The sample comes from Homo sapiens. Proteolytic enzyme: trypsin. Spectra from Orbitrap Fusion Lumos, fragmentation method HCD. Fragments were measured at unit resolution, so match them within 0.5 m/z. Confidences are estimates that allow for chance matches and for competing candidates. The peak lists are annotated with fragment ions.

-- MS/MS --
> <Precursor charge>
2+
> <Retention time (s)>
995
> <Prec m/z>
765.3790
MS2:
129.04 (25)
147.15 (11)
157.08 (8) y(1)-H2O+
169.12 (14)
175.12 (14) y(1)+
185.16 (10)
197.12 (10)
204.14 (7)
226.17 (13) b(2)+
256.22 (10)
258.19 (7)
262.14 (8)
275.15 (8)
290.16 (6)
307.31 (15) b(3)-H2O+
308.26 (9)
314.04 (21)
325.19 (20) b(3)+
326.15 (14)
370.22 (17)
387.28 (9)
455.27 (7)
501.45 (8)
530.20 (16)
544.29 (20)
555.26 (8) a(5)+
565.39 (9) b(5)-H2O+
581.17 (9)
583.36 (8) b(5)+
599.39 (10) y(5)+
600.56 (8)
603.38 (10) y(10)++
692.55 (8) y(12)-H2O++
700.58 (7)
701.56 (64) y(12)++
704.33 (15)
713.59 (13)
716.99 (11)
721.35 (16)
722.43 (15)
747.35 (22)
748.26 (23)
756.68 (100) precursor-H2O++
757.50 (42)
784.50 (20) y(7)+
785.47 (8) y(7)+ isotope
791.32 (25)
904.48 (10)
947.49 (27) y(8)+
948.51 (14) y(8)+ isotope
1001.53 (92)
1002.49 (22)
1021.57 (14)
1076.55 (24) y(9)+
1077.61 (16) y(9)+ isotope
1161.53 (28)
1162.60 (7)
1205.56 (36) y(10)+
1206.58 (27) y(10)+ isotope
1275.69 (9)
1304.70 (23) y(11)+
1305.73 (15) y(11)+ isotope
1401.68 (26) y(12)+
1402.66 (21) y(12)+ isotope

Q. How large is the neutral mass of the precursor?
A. Using (m/z − 1.00728) × 2, the mass is 1528.743 Da.

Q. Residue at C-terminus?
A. Arginine [R].

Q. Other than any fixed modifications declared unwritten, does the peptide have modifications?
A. No, there is none to report.

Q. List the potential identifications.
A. KPVEEYANCHLAR
Probability correct: 99%

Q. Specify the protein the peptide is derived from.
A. Serotransferrin (TF, P02787), residues 588 to 600.